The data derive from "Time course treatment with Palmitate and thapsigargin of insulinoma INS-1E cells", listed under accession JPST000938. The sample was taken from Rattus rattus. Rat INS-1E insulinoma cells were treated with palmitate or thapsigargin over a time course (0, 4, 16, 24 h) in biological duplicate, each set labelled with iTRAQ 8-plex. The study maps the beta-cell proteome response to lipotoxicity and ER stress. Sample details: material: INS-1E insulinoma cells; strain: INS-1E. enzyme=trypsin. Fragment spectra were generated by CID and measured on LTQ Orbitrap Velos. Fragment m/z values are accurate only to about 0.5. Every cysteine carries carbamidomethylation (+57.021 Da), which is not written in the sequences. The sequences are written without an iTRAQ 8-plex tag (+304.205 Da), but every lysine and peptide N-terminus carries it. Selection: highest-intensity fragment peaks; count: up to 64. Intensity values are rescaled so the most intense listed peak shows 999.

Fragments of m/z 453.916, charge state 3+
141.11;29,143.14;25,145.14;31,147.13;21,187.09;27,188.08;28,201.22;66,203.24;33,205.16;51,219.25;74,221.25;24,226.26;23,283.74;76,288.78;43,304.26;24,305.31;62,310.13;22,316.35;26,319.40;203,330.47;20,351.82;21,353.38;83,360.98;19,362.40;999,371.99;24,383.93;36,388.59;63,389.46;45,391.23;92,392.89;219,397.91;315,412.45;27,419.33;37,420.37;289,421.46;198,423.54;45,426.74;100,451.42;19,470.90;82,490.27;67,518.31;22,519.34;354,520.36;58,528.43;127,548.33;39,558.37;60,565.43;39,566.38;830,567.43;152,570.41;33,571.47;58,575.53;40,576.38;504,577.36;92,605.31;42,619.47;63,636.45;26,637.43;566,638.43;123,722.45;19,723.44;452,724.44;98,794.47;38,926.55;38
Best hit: DVGM[Oxidation]ADK (prob. 0.99)
Molecular formula: C43[13C]14H98N14[15N]2O19S | Share of listed intensity explained: 75% | Bonds covered: 6 of 6 | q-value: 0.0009 | Observed mass: 1358.726 Da | Order not fixed by the main ion series: none
Labelled peaks: y2^2 at 283.74; y3^2 at 319.40; b4-H2O^2 at 353.38; b4^2 at 362.40; y4^2 at 392.89; b5^2 at 397.91; b1 at 420.37; y1 at 451.42; y6^2 at 470.90; b2 at 519.34; b2 13C at 520.36; b3-H2O at 558.37; y2 at 566.38; y2 13C at 567.43; b3 at 576.38; b3 13C at 577.36; y3-H2O at 619.47; y3 at 637.43; y3 13C at 638.43; b4 at 723.44; b4 13C at 724.44; b5 at 794.47